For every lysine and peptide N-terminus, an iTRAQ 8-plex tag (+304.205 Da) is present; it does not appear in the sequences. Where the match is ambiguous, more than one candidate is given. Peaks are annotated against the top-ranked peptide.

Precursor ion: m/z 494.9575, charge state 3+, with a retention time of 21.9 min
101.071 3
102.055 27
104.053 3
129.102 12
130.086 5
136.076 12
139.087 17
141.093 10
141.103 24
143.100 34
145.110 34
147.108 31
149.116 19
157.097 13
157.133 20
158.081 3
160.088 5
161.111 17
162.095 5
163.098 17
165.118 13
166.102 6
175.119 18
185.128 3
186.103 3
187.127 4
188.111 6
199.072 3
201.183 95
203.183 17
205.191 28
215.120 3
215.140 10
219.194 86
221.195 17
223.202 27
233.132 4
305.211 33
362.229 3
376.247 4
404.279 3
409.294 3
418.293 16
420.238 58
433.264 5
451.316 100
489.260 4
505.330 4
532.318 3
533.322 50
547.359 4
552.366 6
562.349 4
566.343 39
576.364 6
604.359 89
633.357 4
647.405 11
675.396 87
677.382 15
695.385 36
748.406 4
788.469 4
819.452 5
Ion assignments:
- 102.055: imm E
- 305.211: cleaved tag
- 420.238: b1
- 451.316: y1
- 505.330: a2
- 532.318: y7(2+)
- 533.322: b2
- 566.343: y2
- 576.364: a3
- 604.359: b3
- 647.405: a4
- 675.396: b4
- 677.382: y3-H2O
- 695.385: y3
Candidate: DLAALEDK
How sure: 50%
Other candidates: DLAAIEDK [50%]
The sequence fits with Ile and with Leu.
Observed mass: 1481.851 Da

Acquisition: The origin of the sample is Acanthochromis polyacanthus. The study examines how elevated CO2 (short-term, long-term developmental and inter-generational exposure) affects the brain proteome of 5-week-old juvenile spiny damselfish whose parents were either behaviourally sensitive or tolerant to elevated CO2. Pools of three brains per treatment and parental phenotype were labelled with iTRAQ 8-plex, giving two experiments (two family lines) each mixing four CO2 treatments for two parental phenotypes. enzyme=trypsin. Tandem mass spectra were obtained on Q Exactive HF.